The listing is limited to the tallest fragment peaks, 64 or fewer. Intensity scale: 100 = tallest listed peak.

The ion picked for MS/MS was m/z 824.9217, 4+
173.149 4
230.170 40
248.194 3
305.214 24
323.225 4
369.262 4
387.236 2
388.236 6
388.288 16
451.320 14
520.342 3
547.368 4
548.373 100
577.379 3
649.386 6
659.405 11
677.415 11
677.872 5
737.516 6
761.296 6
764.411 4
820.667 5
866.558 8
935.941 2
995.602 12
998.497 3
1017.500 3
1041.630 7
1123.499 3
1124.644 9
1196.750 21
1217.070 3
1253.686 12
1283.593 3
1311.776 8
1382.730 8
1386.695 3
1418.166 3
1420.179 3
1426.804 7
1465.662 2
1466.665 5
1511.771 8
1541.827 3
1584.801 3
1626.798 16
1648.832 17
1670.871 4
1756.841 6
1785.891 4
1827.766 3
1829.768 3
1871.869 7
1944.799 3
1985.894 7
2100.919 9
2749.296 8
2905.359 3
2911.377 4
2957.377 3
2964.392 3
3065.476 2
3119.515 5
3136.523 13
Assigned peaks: 305.214 [tag ion], 369.262 [b1(2+)], 451.320 [y1], 520.342 [int SK(tmtpro)], 548.373 [y2], 649.386 [int SK(tmtpro)E], 659.405 [y3-H2O], 677.415 [y3], 737.516 [b1], 764.411 [int DSK(tmtpro)E], 820.667 [precursor-NH3(4+)], 866.558 [b2], 935.941 [b10(2+)], 995.602 [b3], 1124.644 [b4], 1196.750 [y5], 1253.686 [b5], 1311.776 [y6], 1382.730 [b6], 1426.804 [y7], 1511.771 [b7], 1541.827 [y8], 1626.798 [b8], 1648.832 [precursor(2+)], 1670.871 [y9], 1785.891 [y10], 1985.894 [b11], 2100.919 [b12], 2749.296 [b15]
First choice: (tmtpro)-K(tmtpro)EEEEEEDEDDDSK(tmtpro)EPK(tmtpro)
Estimated probability: 0.99
Also possible: none in contention
Modifications: a TMTpro tag on the N-terminus, a TMTpro tag on K1, a TMTpro tag on K14 and a TMTpro tag on K17; Calculated mass: 3295.6573 Da; Mass error: +0.1 ppm; Backbone bonds with an ion: 15 of 16; Source protein: Chromodomain-helicase-DNA-binding protein 4 (Chd4, Q6PDQ2); Neutral mass: 3295.658 Da

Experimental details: The sample derives from Mus musculus. Conditions of this sample: strain: C57BL/6J; genotype: wild type; mixed in run: ages 6, 15, 24 and 30 months. Proteolysis: trypsin. These spectra were measured on Orbitrap Fusion Lumos.